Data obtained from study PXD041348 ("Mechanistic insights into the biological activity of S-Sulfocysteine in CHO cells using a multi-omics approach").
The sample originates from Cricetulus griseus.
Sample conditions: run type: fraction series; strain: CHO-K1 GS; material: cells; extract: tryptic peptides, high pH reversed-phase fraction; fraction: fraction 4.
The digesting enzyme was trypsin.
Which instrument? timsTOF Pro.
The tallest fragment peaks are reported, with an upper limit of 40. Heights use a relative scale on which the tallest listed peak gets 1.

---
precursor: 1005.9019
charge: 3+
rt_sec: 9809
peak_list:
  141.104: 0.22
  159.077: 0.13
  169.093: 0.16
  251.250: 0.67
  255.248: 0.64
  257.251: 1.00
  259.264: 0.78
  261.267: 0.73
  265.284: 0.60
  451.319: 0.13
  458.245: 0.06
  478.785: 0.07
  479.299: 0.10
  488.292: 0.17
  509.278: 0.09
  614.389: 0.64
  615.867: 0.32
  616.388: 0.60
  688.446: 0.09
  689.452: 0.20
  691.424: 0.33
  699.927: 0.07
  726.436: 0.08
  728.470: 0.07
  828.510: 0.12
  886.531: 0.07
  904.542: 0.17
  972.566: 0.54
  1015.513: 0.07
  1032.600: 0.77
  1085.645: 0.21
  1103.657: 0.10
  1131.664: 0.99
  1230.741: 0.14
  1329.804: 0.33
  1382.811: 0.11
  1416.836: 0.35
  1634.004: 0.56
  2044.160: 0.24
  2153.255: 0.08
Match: [TMTpro]-ISALQSAGVVVSMSPAQLGSTIYK[TMTpro], secure, 99%
Mods: a TMTpro tag on the N-terminus and a TMTpro tag on K24
Chemical formula: C122[13C]14H229N29[15N]4O40S
Theoretical neutral mass: 3014.6971 Da
Error: -4.4 ppm
Bonds covered: 12 of 23
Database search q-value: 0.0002
From protein: Succinate--CoA ligase [ADP/GDP-forming] subunit alpha, mitochondrial (Suclg1, A0A8C2LLF2)
Residues: 315-338
Ions assigned:
ion	m/z
y1	451.319
y2	614.389
y4	828.510
y6	972.566
y7	1085.645
b4	689.452
b6	904.542
b8	1032.600
b9	1131.664
b10	1230.741
b11	1329.804
b12	1416.836
b18	2044.160
b6-18	886.531